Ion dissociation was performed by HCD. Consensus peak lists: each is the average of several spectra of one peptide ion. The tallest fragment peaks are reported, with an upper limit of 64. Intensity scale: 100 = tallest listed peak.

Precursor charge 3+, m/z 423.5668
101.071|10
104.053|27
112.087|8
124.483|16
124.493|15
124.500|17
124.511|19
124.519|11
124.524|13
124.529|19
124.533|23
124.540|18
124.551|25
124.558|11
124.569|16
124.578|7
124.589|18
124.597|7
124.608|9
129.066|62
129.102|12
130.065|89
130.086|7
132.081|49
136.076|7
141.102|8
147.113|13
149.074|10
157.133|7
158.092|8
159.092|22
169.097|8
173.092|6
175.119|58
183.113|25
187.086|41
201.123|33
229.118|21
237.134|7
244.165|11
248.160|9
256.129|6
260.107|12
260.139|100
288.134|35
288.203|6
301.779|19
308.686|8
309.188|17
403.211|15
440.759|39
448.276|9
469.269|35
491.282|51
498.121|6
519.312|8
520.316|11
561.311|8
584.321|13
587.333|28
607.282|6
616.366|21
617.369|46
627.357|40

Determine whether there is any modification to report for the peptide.
No modifications to list.

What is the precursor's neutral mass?
That works out to 1267.679 Da: (m/z − 1.00728) × 3.

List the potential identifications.
1) TWTPRPNLQR	near certain

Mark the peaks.
101.071 imm Q, 112.087 imm R-NH3, 158.092 y1-NH3, 159.092 imm W, 175.119 y1, 260.139 a2, 288.134 b2, 440.759 y7^2, 491.282 y8^2, 584.321 y9^2, 627.357 y5